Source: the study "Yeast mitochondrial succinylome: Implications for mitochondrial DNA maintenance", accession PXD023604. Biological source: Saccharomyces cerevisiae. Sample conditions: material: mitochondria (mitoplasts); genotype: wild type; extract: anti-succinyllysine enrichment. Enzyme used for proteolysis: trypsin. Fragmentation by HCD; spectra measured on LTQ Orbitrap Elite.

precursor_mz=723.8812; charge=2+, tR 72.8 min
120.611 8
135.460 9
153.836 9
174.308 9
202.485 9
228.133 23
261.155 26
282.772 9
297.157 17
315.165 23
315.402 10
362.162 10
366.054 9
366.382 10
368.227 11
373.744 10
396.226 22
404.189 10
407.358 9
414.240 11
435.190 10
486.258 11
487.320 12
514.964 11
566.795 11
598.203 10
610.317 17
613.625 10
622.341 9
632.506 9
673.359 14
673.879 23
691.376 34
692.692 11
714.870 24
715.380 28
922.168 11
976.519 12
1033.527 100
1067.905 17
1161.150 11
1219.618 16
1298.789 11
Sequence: LNSVGGK[+100.0160]SSASIAR (prob. 40%)
Precursor neutral mass: 1445.748 Da
Ion assignments: b2+ at 228.133; b3-H2O+ at 297.157; b3+ at 315.165; b4-H2O+ at 396.226; b4+ at 414.240; y11++ at 566.795; y12++ at 610.317; y7-H2O+ at 673.359; y7+ at 691.376; p-H2O++ at 714.870; p-NH3++ at 715.380; y9+ at 976.519; y10+ at 1033.527; y12+ at 1219.618